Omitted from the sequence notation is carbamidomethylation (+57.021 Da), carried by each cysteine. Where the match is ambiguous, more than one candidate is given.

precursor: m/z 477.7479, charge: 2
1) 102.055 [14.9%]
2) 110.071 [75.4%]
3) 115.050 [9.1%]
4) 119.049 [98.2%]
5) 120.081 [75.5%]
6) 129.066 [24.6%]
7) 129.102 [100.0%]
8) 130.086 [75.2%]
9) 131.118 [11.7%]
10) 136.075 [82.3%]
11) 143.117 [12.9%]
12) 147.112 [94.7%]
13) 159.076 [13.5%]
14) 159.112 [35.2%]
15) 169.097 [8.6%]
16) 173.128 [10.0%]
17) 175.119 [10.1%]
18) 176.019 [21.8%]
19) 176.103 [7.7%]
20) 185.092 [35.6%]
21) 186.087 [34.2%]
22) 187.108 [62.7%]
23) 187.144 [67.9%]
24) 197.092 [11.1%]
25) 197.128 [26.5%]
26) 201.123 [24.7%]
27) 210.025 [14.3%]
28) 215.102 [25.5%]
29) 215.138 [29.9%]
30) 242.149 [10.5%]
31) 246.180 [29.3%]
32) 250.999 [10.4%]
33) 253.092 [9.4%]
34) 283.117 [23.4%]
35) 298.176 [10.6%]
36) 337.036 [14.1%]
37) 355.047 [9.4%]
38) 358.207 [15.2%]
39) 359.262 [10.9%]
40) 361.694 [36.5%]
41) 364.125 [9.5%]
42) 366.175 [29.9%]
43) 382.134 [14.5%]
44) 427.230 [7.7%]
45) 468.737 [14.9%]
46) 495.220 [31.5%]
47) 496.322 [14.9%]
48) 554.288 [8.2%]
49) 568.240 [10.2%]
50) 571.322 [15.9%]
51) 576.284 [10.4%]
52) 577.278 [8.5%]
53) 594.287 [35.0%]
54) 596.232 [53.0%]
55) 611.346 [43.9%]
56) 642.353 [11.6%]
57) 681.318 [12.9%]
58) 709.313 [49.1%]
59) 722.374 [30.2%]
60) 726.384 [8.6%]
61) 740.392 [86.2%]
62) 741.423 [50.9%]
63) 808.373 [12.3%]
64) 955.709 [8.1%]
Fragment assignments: [(147.112, "y1"), (246.180, "y2"), (359.262, "y3"), (496.322, "y4"), (611.346, "y5"), (740.392, "y6"), (215.102, "b2"), (596.232, "b5"), (709.313, "b6"), (129.102, "y1-H2O"), (130.086, "y1-NH3"), (722.374, "y6-H2O"), (361.694, "y6-H2O++"), (197.092, "b2-H2O"), (187.108, "a2"), (681.318, "a6"), (468.737, "p-H2O++"), (364.125, "int. EDH-H2O"), (366.175, "int. DHL"), (382.134, "int. EDH"), (495.220, "int. EDHL"), (102.055, "E immonium"), (110.071, "H immonium")]
Plausible peptides:
  [+27.9949]-SVEDHLVK (0.45)
  S[+27.9949]VEDHLVK (0.40)
These differ only in where the modification sits.
Protein match: Talin-A (talA, P0CE95)

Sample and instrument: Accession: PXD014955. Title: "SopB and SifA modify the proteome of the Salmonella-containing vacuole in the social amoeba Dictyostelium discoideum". The study's record names Dictyostelium discoideum and Salmonella enterica subsp. enterica serovar Typhimurium str. 14028S. Sample details: fraction: gel slice 2. Digestion protease: trypsin. Spectra were recorded on Q Exactive using HCD fragmentation.